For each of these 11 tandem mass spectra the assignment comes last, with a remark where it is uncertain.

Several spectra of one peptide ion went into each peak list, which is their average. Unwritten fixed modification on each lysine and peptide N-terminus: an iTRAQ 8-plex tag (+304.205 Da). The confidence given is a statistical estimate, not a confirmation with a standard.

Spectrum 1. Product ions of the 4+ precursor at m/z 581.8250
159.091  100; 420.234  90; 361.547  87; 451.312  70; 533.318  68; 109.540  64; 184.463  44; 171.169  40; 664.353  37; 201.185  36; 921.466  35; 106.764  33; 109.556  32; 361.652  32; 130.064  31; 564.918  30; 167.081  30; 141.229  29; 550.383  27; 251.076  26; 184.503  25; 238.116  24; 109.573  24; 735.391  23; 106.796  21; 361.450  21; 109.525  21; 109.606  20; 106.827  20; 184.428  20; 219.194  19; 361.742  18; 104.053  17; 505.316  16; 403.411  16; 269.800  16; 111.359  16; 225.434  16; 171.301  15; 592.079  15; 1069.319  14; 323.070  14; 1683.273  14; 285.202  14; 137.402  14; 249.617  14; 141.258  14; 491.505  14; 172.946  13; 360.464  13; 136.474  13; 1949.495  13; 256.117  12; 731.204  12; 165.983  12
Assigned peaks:
159.091  imm(W)
420.234  b1
451.312  y1
533.318  b2
664.353  b3
921.466  b6
550.383  y2
735.391  b4
104.053  imm(M)
505.316  a2
Proposed sequence: DLMAADWAELPSAVVK
Reliability: fairly confident, 90%
Bond coverage: 7 of 15
Protein: Succinate dehydrogenase subunit 5, mitochondrial (SDH5, Q9SX77)
Taxon: Arabidopsis thaliana

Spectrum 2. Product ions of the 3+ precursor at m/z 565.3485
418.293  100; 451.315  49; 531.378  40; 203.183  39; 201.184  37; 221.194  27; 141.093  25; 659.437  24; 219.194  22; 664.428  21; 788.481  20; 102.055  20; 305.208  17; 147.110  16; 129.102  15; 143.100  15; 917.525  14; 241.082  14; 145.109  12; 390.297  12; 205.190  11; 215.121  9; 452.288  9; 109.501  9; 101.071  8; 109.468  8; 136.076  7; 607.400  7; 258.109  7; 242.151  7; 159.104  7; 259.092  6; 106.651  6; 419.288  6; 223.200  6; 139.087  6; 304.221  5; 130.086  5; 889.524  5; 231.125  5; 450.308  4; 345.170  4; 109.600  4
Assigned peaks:
418.293  b1
451.315  y1
531.378  b2
659.437  b3
664.428  y4
788.481  b4
102.055  imm(E)
305.208  tag ion
917.525  b5
241.082  internal EE-H2O
390.297  a1
101.071  imm(Q)
607.400  y3
258.109  internal QE
242.151  internal LQ
259.092  internal EE
889.524  y6-NH3
Proposed sequence: ILQEEIGGVK
Reliability: confident, 99%
Bond coverage: 8 of 9
Protein: Eukaryotic translation initiation factor 3 subunit I (TIF3I1, Q38884)
Taxon: Arabidopsis thaliana

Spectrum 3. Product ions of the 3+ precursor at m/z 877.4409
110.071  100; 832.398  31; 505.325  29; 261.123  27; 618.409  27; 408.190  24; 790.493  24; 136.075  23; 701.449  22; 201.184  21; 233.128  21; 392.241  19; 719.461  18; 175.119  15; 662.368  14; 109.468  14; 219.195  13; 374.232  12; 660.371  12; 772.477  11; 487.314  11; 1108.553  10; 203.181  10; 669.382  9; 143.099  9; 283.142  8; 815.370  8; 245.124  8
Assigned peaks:
110.071  imm(H)
832.398  y6
505.325  b2
261.123  internal PY
618.409  b3
408.190  y3-NH3
790.493  b5
136.075  imm(Y)
701.449  b4-H2O
233.128  internal PY-CO
392.241  b1
719.461  b4
175.119  y1
772.477  b5-H2O
487.314  b2-H2O
1108.553  y8
815.370  y6-NH3
245.124  y2-NH3
Proposed sequence: SLLTAHTDTYDYLPYFYSR
Reliability: fairly confident, 90%
Bond coverage: 8 of 18
Protein: Monodehydroascorbate reductase, chloroplastic/mitochondrial (MDAR5, P92947)
Taxon: Arabidopsis thaliana

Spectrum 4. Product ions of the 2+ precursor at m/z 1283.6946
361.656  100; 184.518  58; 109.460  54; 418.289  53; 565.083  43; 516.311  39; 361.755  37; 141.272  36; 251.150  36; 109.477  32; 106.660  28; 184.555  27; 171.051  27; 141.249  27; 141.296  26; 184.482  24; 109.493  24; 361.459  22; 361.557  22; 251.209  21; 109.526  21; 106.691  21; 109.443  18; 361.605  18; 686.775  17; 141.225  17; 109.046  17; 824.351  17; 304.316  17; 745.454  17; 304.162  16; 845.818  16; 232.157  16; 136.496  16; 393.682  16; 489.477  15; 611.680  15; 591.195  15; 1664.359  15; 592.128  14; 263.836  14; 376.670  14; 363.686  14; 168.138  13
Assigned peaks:
418.289  b1
516.311  y4
745.454  b4
304.162  y2
Proposed sequence: IVLDGYNAPVTAGNFVDLVER
Reliability: tentative, 60%

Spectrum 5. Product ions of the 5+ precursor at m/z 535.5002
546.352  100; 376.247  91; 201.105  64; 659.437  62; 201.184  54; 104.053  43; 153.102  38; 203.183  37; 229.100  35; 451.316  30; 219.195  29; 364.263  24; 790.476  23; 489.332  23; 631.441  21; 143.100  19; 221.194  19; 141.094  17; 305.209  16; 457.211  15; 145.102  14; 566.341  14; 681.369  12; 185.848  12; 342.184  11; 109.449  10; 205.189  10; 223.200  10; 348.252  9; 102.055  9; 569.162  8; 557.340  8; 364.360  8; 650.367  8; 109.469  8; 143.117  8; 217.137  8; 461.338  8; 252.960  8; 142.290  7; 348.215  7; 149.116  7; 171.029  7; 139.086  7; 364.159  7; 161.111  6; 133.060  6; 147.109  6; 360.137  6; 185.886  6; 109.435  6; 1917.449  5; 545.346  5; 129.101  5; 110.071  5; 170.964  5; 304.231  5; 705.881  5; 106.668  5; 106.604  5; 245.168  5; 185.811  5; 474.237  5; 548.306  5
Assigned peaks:
546.352  b3
376.247  b1
201.105  internal MP-CO
659.437  b4
104.053  imm(M)
229.100  internal MP
451.316  y1
790.476  b5
489.332  b2
631.441  a4
305.209  tag ion
457.211  internal PMID
566.341  y2
681.369  y3
342.184  internal LMP
348.252  a1
102.055  imm(E)
557.340  y4^2+
650.367  y6^2+
461.338  a2
360.137  internal MPM
705.881  y7-NH3^2+
Proposed sequence: AIGLMPMIDQGEKDDK
Reliability: confident, 99%
Bond coverage: 10 of 15

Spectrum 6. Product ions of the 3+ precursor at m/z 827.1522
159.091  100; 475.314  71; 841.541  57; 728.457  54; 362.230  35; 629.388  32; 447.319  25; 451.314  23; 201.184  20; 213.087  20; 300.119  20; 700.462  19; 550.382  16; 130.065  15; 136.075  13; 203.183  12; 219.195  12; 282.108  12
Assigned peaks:
159.091  imm(W)
475.314  b2
841.541  b6
728.457  b5
362.230  b1
629.388  b4
447.319  a2
451.314  y1
213.087  internal PD
300.119  internal PDS
700.462  a5
550.382  y2
136.075  imm(Y)
282.108  internal PDS-H2O
Proposed sequence: GLPGVLWVLPDSYIDVK
Reliability: fairly confident, 90%
Bond coverage: 7 of 16
Protein: Multiple organellar RNA editing factor 9, chloroplastic (MORF9, Q9LPZ1)
Taxon: Arabidopsis thaliana

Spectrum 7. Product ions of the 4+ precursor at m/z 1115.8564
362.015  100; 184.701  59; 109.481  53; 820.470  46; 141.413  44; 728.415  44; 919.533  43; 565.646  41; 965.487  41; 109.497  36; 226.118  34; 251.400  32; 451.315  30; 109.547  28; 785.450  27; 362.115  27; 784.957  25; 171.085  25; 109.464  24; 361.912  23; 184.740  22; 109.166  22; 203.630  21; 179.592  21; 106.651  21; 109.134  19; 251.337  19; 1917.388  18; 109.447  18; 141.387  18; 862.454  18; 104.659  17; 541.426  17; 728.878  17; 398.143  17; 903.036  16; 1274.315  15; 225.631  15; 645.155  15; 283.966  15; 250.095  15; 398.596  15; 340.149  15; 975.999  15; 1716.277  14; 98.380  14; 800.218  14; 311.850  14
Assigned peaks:
820.470  b9^2+
728.415  b7^2+
919.533  y5
451.315  y1
785.450  b8^2+ M+1
784.957  b8^2+
Proposed sequence: FKELVDDLAM[Oxidation]QAVANPQVQYVSIEDIPEEIK
Reliability: tentative, 60%

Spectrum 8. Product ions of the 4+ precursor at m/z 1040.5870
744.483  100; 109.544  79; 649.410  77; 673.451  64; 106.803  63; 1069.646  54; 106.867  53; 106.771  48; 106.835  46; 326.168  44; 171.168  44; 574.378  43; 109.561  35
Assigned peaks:
744.483  b5
649.410  y3
673.451  b4
1069.646  b8
326.168  internal PID
574.378  b3
Proposed sequence: VGLVAPIDVVVQPGNTGLDPSQTSFFQVLNIPTK
Reliability: tentative, 60%

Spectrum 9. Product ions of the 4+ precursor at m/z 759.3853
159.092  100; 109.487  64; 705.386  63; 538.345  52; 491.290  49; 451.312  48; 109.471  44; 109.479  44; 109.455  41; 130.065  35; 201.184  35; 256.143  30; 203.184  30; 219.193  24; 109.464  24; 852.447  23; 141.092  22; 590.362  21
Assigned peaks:
159.092  imm(W)
705.386  b3
538.345  y2
491.290  b1
451.312  y1
852.447  b4
590.362  b2
Proposed sequence: WVDFFNPDSQSVEWATPWSK
Reliability: fairly confident, 90%
Bond coverage: 6 of 19

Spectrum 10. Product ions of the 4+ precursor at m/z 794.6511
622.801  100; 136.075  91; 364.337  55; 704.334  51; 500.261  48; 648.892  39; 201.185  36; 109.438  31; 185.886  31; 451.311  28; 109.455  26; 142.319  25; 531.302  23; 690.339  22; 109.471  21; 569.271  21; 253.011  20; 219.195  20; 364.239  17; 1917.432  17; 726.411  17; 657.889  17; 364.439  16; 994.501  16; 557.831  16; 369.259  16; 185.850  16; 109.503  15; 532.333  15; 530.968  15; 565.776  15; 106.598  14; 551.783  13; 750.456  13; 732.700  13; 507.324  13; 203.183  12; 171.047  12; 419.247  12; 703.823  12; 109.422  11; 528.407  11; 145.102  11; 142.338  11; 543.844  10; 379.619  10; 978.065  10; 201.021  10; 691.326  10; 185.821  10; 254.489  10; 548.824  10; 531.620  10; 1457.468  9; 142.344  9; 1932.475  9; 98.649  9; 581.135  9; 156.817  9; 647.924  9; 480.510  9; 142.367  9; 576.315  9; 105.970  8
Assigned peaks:
622.801  b9^2+
136.075  imm(Y)
704.334  b10^2+
500.261  b7^2+
451.311  y1
726.411  b4
532.333  b2
565.776  b8^2+
750.456  y4
419.247  b1
Proposed sequence: NLGHTGDMNYYAQLIDDAEGLEK
Reliability: fairly confident, 90%
Bond coverage: 9 of 22
Protein: Importin subunit alpha-1 (IMPA1, Q96321)
Taxon: Arabidopsis thaliana

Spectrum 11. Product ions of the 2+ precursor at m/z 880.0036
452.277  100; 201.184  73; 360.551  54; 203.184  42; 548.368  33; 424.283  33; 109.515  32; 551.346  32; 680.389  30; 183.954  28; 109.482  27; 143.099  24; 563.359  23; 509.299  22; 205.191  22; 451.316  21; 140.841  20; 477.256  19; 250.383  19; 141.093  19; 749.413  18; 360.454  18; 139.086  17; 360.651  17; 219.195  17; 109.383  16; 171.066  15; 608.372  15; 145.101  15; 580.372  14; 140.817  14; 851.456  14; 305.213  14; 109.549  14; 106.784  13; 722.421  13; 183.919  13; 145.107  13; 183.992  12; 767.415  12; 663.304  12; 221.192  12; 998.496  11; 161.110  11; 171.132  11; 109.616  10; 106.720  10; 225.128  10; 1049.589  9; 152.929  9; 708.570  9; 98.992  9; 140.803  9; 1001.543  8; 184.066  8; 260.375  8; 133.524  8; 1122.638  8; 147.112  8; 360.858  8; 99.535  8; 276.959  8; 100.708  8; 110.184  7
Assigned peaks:
452.277  b1
548.368  y2
424.283  a1
509.299  b2
451.316  y1
608.372  b3
580.372  a3
851.456  b5
305.213  tag ion
722.421  b4
Proposed sequence: FGVNEFVNPK
Reliability: confident, 99%
Bond coverage: 7 of 9
Protein: Alcohol dehydrogenase class-3 (ADH2, Q96533)
Taxon: Arabidopsis thaliana

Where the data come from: Organism of origin: Arabidopsis thaliana. The data were collected using HCD fragmentation.